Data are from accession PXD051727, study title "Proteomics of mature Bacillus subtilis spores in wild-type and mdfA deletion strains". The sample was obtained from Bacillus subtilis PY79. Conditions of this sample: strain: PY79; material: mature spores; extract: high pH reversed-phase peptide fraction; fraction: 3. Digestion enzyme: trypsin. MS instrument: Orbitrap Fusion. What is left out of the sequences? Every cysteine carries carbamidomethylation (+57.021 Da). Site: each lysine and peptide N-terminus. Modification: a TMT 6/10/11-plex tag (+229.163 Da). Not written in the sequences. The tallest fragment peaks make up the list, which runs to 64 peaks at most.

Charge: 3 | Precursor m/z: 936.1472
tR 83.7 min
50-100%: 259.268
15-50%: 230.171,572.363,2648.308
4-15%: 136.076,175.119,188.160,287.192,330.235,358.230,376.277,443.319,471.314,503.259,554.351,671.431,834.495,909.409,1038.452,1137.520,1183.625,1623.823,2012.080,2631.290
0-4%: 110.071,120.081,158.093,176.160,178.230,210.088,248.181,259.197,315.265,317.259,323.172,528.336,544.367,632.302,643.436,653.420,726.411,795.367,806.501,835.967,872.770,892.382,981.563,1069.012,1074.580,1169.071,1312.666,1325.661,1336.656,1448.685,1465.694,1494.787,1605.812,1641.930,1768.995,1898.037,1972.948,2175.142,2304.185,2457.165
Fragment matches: y1 +R at 175.12 | y4 +QAE at 503.26 | y5 +E at 632.30 | y6 +Y at 795.37 | y7 +N at 909.41 | y8 +E at 1038.45 | y9 +V at 1137.52 | y10 +K at 1494.79 | y11 +E at 1623.82 | y14 +FSD at 1972.95 | b1 +G at 287.19 | b2 +A at 358.23 | b3 +L at 471.31 | b4 +T at 572.36 | b5 +V at 671.43 | b6 +Y at 834.50 | b7 +F at 981.56 | b9 +SD at 1183.63 | b10 +E at 1312.67 | b12 +KV at 1769.00 | b13 +E at 1898.04 | b14 +N at 2012.08 | b15 +Y at 2175.14 | b16 +E at 2304.19 | y1-17 at 158.09 | y7-17 at 892.38 | y11-18 at 1605.81 | b4-18 at 554.35 | b5-18 at 653.42 | a1 at 259.20 | a2 at 330.24 | a3 at 443.32 | a4 at 544.37 | a5 at 643.44 | a6 at 806.50 | immonium F at 120.08 | immonium Y at 136.08 | cleaved tag at 230.17
Proposed sequence: GALTVYFSDEKVENYEQAER
P(correct): 99%
Precursor mass error: -1.0 ppm; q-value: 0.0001; Source protein: Glutamate-1-semialdehyde 2,1-aminomutase 2 (gsaB, P71084); Measured neutral mass: 2805.420 Da